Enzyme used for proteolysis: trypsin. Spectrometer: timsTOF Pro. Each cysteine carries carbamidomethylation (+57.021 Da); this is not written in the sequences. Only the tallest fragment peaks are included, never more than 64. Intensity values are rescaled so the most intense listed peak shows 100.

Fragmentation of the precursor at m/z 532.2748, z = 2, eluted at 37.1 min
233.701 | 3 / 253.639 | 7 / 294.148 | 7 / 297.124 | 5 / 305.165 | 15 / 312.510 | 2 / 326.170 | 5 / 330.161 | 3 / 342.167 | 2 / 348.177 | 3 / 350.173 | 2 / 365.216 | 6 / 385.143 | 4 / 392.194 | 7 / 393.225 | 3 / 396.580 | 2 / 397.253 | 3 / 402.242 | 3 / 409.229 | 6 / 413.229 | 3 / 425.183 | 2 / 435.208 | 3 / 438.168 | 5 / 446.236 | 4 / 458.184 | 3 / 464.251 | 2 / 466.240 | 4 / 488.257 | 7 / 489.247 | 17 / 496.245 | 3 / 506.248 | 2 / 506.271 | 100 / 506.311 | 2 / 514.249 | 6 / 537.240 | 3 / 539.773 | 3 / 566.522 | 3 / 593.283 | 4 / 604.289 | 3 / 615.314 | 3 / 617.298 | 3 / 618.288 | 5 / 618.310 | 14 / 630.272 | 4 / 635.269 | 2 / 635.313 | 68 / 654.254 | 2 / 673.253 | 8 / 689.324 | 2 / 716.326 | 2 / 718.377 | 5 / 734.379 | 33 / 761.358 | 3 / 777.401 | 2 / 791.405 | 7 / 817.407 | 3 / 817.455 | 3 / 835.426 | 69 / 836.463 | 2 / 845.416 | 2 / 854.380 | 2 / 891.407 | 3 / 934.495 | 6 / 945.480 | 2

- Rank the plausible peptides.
  - EVTVEPSFR 0.99

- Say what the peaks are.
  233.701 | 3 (n/a) / 253.639 | 7 (y4++) / 294.148 | 7 (n/a) / 297.124 | 5 (n/a) / 305.165 | 15 (n/a) / 312.510 | 2 (n/a) / 326.170 | 5 (VEP internal) / 330.161 | 3 (b3) / 342.167 | 2 (n/a) / 348.177 | 3 (n/a) / 350.173 | 2 (n/a) / 365.216 | 6 (n/a) / 385.143 | 4 (n/a) / 392.194 | 7 (y3-NH3) / 393.225 | 3 (n/a) / 396.580 | 2 (n/a) / 397.253 | 3 (n/a) / 402.242 | 3 (n/a) / 409.229 | 6 (n/a) / 413.229 | 3 (n/a) / 425.183 | 2 (n/a) / 435.208 | 3 (n/a) / 438.168 | 5 (n/a) / 446.236 | 4 (n/a) / 458.184 | 3 (n/a) / 464.251 | 2 (n/a) / 466.240 | 4 (n/a) / 488.257 | 7 (y4-H2O) / 489.247 | 17 (y4-NH3) / 496.245 | 3 (n/a) / 506.248 | 2 (n/a) / 506.271 | 100 (y4) / 506.311 | 2 (n/a) / 514.249 | 6 (n/a) / 537.240 | 3 (n/a) / 539.773 | 3 (n/a) / 566.522 | 3 (n/a) / 593.283 | 4 (n/a) / 604.289 | 3 (n/a) / 615.314 | 3 (n/a) / 617.298 | 3 (y5-H2O) / 618.288 | 5 (y5-NH3) / 618.310 | 14 (n/a) / 630.272 | 4 (n/a) / 635.269 | 2 (n/a) / 635.313 | 68 (y5) / 654.254 | 2 (n/a) / 673.253 | 8 (n/a) / 689.324 | 2 (n/a) / 716.326 | 2 (n/a) / 718.377 | 5 (n/a) / 734.379 | 33 (y6) / 761.358 | 3 (n/a) / 777.401 | 2 (n/a) / 791.405 | 7 (n/a) / 817.407 | 3 (n/a) / 817.455 | 3 (n/a) / 835.426 | 69 (y7) / 836.463 | 2 (n/a) / 845.416 | 2 (n/a) / 854.380 | 2 (n/a) / 891.407 | 3 (n/a) / 934.495 | 6 (y8) / 945.480 | 2 (n/a)

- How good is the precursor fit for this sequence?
  The mass error is +0.4 ppm, as the calculated m/z is 532.2746.

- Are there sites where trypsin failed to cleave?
  Missed sites: 0.

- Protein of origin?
  Heparin cofactor 2 (LOC106603687, A0A1S3RLE8, Salmo salar), residues 243 to 251 (other genes whose proteins hold it: 1).